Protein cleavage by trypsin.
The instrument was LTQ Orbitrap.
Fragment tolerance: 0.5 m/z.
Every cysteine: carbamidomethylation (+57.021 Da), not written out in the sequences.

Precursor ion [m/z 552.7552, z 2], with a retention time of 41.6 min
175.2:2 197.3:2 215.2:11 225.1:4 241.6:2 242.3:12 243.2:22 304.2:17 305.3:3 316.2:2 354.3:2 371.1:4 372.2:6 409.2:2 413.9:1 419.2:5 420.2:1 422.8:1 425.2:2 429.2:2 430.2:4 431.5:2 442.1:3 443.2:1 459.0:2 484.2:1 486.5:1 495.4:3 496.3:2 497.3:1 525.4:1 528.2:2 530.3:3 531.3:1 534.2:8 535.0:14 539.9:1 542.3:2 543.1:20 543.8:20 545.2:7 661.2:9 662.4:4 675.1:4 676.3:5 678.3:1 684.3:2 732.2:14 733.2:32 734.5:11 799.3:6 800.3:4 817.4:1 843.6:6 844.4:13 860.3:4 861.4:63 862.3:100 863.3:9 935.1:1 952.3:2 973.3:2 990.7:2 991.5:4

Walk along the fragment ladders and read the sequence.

Neutral mass 1103.496 Da (precursor m/z 552.7552, 2+).

With water plus a proton (19.018) as the starting point, the y ladder from the C-terminus reads:
y2 316.2: +297.2 = a gap consistent with C(+57.02) + H
y3 430.2: +114.0 = N
y4 545.2: +115.0 = D
y5 676.3: +131.1 = M
y6 733.2: +56.9 = G
y7 862.3: +129.1 = E
y8 991.5: +129.2 = E
MH+ exceeds the last y ion by 113.0, corresponding to L/I

b ladder, starting at 1.007 for a proton, read from the N-terminus:
b2 243.2: +242.2 = a gap consistent with E + L/I, or K/Q + N
b3 372.2: +129.0 = E
b4 429.2: +57.0 = G
b6 675.1: +245.9 = a gap consistent with D + M, or F + V, or M(+15.99) + V
b8 952.3: +277.2 = a gap consistent with N + Y
Subtract the last b ion from the whole peptide (MH+, less water): 134.2 = a gap, left open

Across the two ladders, b 952.3 to the complement of y 316.2: 163.0 = Y

What the steps support is LEEGMDNY(134.2 Da); they leave the rest open. Leu and Ile weigh the same, so both are written L.

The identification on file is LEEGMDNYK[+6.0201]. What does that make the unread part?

134.2 Da is K[+6.0201], whose residues add up to 134.115.
Total: 1103.490 Da calculated, 1103.496 Da from the precursor.

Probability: 99%
Assigned peaks:
862.3	y7
733.2	y6
243.2	b2
543.8	p-H2O(2+)
844.4	y7-H2O
215.2	a2
863.3	y7+i
545.2	y4
372.2	b3
676.3	y5
430.2	y3
225.1	b2-H2O
991.5	y8
675.1	b6
542.3	b5-H2O
429.2	b4
973.3	y8-H2O
952.3	b8
316.2	y2